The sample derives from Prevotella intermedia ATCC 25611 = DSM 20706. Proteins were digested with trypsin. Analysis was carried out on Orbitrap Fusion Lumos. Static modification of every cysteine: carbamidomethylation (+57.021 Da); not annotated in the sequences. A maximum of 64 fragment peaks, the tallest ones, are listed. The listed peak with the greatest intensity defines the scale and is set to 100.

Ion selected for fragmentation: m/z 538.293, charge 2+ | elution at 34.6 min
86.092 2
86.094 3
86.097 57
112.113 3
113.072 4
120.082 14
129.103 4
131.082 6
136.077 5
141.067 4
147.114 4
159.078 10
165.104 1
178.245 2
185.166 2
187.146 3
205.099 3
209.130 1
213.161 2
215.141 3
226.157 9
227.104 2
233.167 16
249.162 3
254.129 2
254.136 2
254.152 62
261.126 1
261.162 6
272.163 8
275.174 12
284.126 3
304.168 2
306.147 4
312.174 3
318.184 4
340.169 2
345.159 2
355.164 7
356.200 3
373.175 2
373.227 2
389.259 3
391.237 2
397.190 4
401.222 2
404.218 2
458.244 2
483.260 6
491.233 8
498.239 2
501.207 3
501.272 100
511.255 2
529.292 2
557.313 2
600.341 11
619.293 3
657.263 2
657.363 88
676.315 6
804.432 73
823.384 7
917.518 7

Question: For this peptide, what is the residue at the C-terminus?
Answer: Lysine, symbol K.

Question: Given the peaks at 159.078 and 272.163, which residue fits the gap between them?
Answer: The residue matching the gap of 113.085 is leucine or isoleucine (L/I), residue mass 113.084.

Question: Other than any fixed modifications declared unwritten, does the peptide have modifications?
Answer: The answer is no.

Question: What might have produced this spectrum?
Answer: GTLFGVPEGAK
ID confidence: high
Lower-ranked matches: none

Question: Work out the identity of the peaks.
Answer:
147.11  y1+
275.17  y3+
404.22  y4+
501.27  y5+
600.34  y6+
657.36  y7+
804.43  y8+
917.52  y9+
159.08  b2+
272.16  b3+
129.10  y1-H2O+
483.26  y5-H2O+
141.07  b2-H2O+
254.15  b3-H2O+
401.22  b4-H2O+
458.24  b5-H2O+
557.31  b6-H2O+
131.08  a2+
529.29  prec-H2O++
187.15  internal TL-CO
205.10  internal FG
215.14  internal TL
227.10  internal PE
233.17  internal LF-CO
261.16  internal LF
284.13  internal PEG
304.17  internal FGV
318.18  internal LFG
355.16  internal PEGA
86.10  imm. L/I
120.08  imm. F

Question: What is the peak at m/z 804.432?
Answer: The ion observed at m/z 804.432 is y8+. It represents the last 8 residues (FGVPEGAK), charge 1+.

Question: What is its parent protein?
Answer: Peptidase S41 (D2S45_08165, A0A3R8I775), residues 130 to 140 (not unique: other genes encoding it, 7).

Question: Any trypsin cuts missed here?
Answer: No missed cleavages.

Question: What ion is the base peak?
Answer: What appears at m/z 501.272 is y5+, namely the last 5 residues (PEGAK), charge 1+.